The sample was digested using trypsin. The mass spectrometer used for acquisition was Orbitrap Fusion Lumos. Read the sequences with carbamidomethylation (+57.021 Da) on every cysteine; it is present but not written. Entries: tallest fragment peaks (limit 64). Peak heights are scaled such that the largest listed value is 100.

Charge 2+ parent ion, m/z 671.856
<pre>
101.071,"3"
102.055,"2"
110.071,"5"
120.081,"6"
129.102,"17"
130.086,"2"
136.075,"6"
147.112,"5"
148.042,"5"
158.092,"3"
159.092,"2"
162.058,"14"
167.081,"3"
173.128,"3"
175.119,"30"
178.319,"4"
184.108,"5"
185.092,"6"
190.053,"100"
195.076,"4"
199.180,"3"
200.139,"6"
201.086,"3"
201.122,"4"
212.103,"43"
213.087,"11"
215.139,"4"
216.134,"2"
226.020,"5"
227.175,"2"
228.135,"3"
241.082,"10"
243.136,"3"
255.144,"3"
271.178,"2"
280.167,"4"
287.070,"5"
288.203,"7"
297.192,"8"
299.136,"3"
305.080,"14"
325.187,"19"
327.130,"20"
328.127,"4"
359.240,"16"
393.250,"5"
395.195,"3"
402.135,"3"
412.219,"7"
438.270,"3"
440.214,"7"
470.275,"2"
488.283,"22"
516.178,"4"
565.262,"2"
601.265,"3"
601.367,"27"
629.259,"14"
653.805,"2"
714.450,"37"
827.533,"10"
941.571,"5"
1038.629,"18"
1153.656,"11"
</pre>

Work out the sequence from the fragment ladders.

From precursor m/z 671.856 and charge 2+, the neutral mass comes to 1341.697 Da.

y ladder (C-terminus first), start = water + proton (19.018):
y1 175.119: +156.101 = R
y2 288.203: +113.084 = L/I
y3 359.240: +71.037 = A
y4 488.283: +129.043 = E
y5 601.367: +113.084 = L/I
y6 714.450: +113.083 = L/I
y7 827.533: +113.083 = L/I
y8 941.571: +114.038 = N
y9 1038.629: +97.058 = P
y10 1153.656: +115.027 = D
From the last y ion to the whole peptide (MH+): 189.05 = M(+15.99) with the terminal +42.01

b fragments, read from the N-terminus, starting with one proton (1.007):
b1 190.053: +189.046 = M(+15.99) with the terminal +42.01
b2 305.080: +115.027 = D
b3 402.135: +97.055 = P
b4 516.178: +114.043 = N
b5 629.259: +113.081 = L/I

The sequence assigned to this spectrum is [Acetyl]-M[Oxidation]DPNILIEALR, and its computed mass is 1341.696 Da. Telling L from I takes more than these masses.

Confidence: 0.99
Peaks accounted for:
b_1+: 190.053
internal PN: 212.103
y_6+: 714.450
y_1+: 175.119
y_5+: 601.367
y_4+: 488.283
internal DPN: 327.130
internal PNI: 325.187
y_9+: 1038.629
y_3+: 359.240
b_5+: 629.259
a_1+: 162.058
b_2+: 305.080
y_10+: 1153.656
internal DP: 213.087
b_2-CH4SO+: 241.082
y_7+: 827.533
y_2+: 288.203
internal DPNI: 440.214
internal DP-CO: 185.092
internal NI-CO: 200.139
y_8+: 941.571
internal PN-CO: 184.108
b_2-H2O+: 287.070
b_4+: 516.178
internal NI: 228.135
internal PNIL: 438.270
b_3+: 402.135
internal IL-CO: 199.180
a_5+: 601.265
y_1-NH3+: 158.092
internal EA: 201.086
y_2-NH3+: 271.178
internal IL: 227.175
immonium E: 102.055
y_4-H2O+: 470.275
b_5-CH4SO+: 565.262